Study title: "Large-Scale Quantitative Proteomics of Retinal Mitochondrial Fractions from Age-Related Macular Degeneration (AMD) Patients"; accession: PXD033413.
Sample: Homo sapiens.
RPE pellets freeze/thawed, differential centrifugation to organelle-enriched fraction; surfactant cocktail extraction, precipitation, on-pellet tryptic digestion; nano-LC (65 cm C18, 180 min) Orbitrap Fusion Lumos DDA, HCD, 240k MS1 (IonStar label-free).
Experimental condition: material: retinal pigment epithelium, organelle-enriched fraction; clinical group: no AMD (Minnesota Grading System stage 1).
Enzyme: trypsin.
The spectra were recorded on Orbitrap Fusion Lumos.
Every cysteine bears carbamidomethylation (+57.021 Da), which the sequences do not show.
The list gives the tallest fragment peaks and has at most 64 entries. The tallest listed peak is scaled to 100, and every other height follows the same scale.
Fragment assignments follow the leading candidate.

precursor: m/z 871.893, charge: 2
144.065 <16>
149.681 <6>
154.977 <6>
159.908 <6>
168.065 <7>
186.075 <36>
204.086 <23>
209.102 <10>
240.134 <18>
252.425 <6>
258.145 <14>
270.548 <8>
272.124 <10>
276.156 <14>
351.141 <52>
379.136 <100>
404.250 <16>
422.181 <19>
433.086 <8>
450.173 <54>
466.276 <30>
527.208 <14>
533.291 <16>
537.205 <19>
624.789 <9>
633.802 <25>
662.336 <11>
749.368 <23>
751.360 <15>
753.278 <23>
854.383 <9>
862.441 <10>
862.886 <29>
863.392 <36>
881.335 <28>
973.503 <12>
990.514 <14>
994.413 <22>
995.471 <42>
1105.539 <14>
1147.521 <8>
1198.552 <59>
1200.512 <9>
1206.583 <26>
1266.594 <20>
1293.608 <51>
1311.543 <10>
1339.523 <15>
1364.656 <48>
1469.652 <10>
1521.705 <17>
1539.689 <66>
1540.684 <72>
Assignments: 209.102 = internal HA | 258.145 = y2-H2O | 276.156 = y2 | 351.141 = a4 | 379.136 = b4 | 404.250 = y3 | 450.173 = b5 | 533.291 = y4 | 537.205 = b6 | 662.336 = y5 | 749.368 = y6 | 751.360 = y13 2+ | 753.278 = b8 | 862.441 = y7 | 862.886 = precursor-H2O 2+ | 863.392 = precursor-NH3 2+ | 881.335 = b9 | 990.514 = y8 | 994.413 = b10 | 1105.539 = y9 | 1206.583 = y10 | 1293.608 = y11 | 1311.543 = a13 | 1339.523 = b13 | 1364.656 = y12
Candidate peptides: {"SN(-17.03)GHASTDQLSEEKEK": "70%"}